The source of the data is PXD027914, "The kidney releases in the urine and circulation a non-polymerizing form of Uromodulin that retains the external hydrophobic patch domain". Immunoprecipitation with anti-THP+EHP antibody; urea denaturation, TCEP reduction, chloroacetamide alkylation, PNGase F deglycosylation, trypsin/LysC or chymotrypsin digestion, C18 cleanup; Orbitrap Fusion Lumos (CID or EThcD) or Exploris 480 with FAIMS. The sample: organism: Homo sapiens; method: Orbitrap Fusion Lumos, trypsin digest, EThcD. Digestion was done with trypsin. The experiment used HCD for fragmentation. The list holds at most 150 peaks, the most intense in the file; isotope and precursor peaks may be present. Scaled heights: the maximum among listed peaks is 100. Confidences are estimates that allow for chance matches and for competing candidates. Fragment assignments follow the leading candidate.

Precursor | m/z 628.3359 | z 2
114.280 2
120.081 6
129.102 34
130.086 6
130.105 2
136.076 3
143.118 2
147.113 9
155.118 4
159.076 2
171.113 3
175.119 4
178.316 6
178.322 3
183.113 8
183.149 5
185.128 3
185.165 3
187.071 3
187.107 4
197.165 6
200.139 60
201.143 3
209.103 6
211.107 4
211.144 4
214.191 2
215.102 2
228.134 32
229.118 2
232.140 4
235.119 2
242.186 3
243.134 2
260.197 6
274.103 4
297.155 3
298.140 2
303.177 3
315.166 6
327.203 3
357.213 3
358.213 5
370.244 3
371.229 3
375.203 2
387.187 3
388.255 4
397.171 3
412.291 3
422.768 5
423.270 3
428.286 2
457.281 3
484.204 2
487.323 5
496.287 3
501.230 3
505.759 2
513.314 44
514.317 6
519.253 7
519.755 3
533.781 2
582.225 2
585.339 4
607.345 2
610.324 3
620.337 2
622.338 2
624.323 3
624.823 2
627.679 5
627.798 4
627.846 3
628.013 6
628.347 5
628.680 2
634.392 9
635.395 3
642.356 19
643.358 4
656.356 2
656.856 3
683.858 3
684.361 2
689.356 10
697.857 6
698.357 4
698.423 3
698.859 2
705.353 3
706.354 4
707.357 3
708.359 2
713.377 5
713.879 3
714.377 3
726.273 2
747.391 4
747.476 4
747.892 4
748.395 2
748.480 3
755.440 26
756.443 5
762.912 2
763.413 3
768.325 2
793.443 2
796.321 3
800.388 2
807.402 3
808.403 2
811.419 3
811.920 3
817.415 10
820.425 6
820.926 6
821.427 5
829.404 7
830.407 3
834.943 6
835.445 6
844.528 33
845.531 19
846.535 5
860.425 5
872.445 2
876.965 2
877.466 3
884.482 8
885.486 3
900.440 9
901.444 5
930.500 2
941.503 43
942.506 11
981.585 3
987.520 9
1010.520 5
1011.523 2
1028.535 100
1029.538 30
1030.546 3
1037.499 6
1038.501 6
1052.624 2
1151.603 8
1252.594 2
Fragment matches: y1 = 175.119; y2 = 232.140; y3 = 303.177; y5 = 513.314; y6 = 642.356; y7 = 755.440; y8 = 884.482; y9 = 941.503; y10 = 1028.535; b2 = 228.134; b3 = 315.166; b5 = 501.230; y5-NH3 = 496.287; y10-H2O = 1010.520; b2-NH3 = 211.107; b3-H2O = 297.155; b3-NH3 = 298.140; b5-NH3 = 484.204; a2 = 200.139; GE-CO internal = 159.076; PL-CO internal = 183.149; LA internal = 185.128; GE internal = 187.071; PL internal = 211.144; EL internal = 243.134; SGE internal = 274.103; LSGE internal = 387.187; a2 isotope = 201.143; y5 isotope = 514.317; y6 isotope = 643.358; y7 isotope = 756.443; y8 isotope = 885.486; y9 isotope = 942.506; y10-H2O isotope = 1011.523; y10 isotope = 1029.538; y10 2nd isotope = 1030.546
Candidates:
1. NLSGELEPLAGR - 0.99
Modifications: none | Molecular formula: C53H90N16O19